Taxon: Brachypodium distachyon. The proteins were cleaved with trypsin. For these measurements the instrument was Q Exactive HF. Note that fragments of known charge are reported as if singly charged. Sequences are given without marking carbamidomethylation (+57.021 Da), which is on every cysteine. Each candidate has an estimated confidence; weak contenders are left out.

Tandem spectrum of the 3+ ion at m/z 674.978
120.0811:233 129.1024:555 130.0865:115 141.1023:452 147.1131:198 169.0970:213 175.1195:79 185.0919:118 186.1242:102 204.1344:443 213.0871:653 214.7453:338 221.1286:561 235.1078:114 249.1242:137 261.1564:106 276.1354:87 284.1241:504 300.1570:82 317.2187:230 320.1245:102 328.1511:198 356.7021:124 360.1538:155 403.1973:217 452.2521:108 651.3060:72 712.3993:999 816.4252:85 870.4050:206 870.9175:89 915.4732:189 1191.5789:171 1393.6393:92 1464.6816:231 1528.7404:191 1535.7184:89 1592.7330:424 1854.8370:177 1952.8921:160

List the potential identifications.
APDFGAASDGDGDRNM[+15.9949]IIGK
Estimated confidence: 0.99

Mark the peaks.
imm F at 120.0811 | y1-H2O at 129.1024 | y1-NH3 at 130.0865 | a2 at 141.1023 | y1 at 147.1131 | b2 at 169.0970 | internal PD-CO at 185.0919 | y2-H2O at 186.1242 | y2 at 204.1344 | internal PD at 213.0871 | internal FGA at 276.1354 | b3 at 284.1241 | y3 at 317.2187 | internal DFG at 320.1245 | internal PDF at 360.1538 | y17²⁺ at 870.4050 | y11 at 1191.5789 | y13 at 1393.6393 | y14 at 1464.6816 | y16-CH4SO at 1528.7404 | y15 at 1535.7184 | y16 at 1592.7330 | y18 at 1854.8370

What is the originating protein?
phosphoglucomutase (alpha-D-glucose-1,6-bisphosphate-dependent) (LOC100838190, A0A0Q3JDL9), residues 313 to 332.

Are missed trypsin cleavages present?
Number missed: 1, directly after R14.

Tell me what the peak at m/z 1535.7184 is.
The identity of the m/z 1535.7184 peak is y15: the last 15 residues (AASDGDGDRNMIIGK), charge 1+.